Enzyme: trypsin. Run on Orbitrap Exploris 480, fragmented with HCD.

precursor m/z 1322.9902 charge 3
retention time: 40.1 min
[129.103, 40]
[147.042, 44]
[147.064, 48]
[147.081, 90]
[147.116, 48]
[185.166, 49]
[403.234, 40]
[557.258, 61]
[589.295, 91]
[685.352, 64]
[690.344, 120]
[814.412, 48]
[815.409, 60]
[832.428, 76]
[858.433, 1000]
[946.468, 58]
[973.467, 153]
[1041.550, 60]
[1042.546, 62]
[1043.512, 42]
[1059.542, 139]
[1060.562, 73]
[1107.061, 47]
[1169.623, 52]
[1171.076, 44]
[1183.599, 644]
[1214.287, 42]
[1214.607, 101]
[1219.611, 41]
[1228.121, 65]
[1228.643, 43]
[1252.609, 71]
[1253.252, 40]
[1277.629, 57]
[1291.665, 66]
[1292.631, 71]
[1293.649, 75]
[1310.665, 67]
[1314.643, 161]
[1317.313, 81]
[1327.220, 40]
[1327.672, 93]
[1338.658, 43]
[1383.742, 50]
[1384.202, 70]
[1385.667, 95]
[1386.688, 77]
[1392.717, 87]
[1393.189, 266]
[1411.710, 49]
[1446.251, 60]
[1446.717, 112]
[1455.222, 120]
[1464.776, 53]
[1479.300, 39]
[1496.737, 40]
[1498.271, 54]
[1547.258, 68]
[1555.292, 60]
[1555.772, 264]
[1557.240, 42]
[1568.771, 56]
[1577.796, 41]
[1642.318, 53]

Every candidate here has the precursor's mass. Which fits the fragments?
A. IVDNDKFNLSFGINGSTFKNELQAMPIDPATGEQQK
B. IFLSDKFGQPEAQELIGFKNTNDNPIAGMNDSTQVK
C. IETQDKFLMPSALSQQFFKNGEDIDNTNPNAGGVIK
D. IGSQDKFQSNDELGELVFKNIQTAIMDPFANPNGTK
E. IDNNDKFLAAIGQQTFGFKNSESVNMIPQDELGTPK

A: IVDNDKFNLSFGINGSTFKNELQAMPIDPATGEQQK. In terms of matched b and y ions, the counts are 20 for A, 1 for B, 2 for C, 1 for D and 3 for E.

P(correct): 99%
Peaks accounted for: y_1-H2O 129.103 | y_1 147.116 | a_2 185.166 | y_3 403.234 | b_5 557.258 | y_5 589.295 | b_6 685.352 | y_6 690.344 | b_7-H2O 814.412 | b_7-NH3 815.409 | b_7 832.428 | y_8 858.433 | b_8 946.468 | y_9 973.467 | b_9-H2O 1041.550 | b_9-H2O M+1 1042.546 | b_9 1059.542 | b_21²⁺ 1171.076 | y_11 1183.599 | y_23²⁺ 1252.609 | b_23²⁺ 1291.665 | b_11 1293.649 | y_12 1314.643 | precursor-NH3³⁺ 1317.313 | y_13 1385.667 | b_13-NH3 1446.717 | b_28²⁺ 1555.292 | b_14 1577.796